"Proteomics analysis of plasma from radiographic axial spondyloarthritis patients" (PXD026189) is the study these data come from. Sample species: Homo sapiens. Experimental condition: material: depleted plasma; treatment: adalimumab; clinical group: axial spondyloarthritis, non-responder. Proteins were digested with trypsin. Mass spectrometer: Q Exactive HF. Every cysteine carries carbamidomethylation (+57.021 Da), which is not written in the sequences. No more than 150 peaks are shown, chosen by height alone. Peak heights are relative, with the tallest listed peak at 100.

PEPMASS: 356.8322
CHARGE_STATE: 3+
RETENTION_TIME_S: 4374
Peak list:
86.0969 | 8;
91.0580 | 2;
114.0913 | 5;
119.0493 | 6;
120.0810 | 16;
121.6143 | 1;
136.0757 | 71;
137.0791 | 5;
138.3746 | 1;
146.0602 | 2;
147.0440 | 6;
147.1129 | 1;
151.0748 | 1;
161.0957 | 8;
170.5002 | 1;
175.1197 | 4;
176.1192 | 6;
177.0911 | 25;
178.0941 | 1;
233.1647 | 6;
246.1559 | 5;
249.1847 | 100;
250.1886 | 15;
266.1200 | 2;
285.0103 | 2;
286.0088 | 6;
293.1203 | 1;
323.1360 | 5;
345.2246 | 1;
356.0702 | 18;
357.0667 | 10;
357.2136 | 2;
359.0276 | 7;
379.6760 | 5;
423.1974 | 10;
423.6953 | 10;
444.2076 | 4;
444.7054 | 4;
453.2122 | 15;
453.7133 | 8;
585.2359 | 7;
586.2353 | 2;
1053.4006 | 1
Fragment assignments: 175.12: y1 +R | 246.16: y2 +A | 345.22: y3 +V | 323.14: y5²⁺ +D(ca)F | 379.68: y6²⁺ +I | 453.21: y7²⁺ +F | 444.21: y7-H2O²⁺ | 444.71: y7-NH3²⁺ | 86.10: immonium L/I | 120.08: immonium F | 136.08: immonium Y | 137.08: immonium Y M+1 | 453.71: y7²⁺ M+1
Best match: YFIDFVAR + a calcium ion in place of two protons (+37.947 Da) (site open) (confidence 90%)
Source protein: Kininogen-1 (KNG1, P01042)